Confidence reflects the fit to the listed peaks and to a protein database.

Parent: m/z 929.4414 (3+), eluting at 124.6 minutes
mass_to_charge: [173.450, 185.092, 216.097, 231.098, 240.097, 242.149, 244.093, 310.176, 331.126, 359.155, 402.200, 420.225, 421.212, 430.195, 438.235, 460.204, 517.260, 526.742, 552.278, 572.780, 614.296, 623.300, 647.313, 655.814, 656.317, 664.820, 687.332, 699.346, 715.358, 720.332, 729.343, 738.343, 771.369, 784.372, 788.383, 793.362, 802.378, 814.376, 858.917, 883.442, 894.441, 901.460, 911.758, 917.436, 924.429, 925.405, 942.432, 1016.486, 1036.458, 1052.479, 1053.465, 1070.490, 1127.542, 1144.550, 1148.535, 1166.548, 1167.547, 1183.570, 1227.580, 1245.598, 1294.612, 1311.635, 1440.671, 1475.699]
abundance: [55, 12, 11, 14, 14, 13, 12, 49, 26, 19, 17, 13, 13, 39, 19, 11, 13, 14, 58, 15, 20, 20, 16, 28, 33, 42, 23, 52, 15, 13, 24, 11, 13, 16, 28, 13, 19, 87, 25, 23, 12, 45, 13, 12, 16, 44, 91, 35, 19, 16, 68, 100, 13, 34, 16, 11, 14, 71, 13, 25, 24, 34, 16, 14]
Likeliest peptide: SGADVKETLDQTTEQLQQDFNQYK [0.99]
Modified residues: none
Mass error: -0.7 ppm
Share of listed intensity explained: 85%
Bonds covered: 19 of 23
Organism: [Clostridium] asparagiforme
Neutral mass: 2785.302 Da
Residues whose order the peaks leave open: S1-A3, K6-E7, Y23-K24
Annotation: 1070.49 -> y8, 942.43 -> y7, 814.38 -> y6, 1183.57 -> y9, 1053.47 -> y8-NH3, 552.28 -> y4, 699.35 -> y5, 310.18 -> y2, 901.46 -> b9, 925.41 -> y7-NH3, 664.82 -> b13-H2O++, 430.20 -> b5, 1016.49 -> b10, 1144.55 -> b11, 1311.64 -> y10, 656.32 -> y10++, 788.38 -> b8, 331.13 -> b4, 858.92 -> b16++, 1245.60 -> b12, 729.34 -> b14-H2O++, 1294.61 -> y10-NH3, 883.44 -> b9-H2O, 687.33 -> b7, 614.30 -> b12-H2O++, 623.30 -> b12++, 359.16 -> int TEQ, 802.38 -> b15++, 438.24 -> y3, 402.20 -> a5, 1440.67 -> y11, 1052.48 -> y8-H2O, 647.31 -> y10-H2O++, 924.43 -> y7-H2O, 572.78 -> b11++, 526.74 -> y8-H2O++, 1167.55 -> y9-NH3 13C, 1475.70 -> b14, 231.10 -> int ET, 421.21 -> y3-NH3, 1227.58 -> b12-H2O, 771.37 -> y12++, 420.23 -> y3-H2O, 242.15 -> int QL, 793.36 -> b15-H2O++, 244.09 -> int DQ, 460.20 -> int QTTE, 1166.55 -> y9-NH3, 216.10 -> b3, 738.34 -> b14++

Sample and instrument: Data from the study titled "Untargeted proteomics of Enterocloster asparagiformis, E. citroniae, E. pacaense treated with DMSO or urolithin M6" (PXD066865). Recorded for this sample: material: cell lysate; treatment: vehicle (DMSO); time: 4 h. Enzymatic digestion was performed using trypsin. The peptides were measured on Orbitrap Fusion.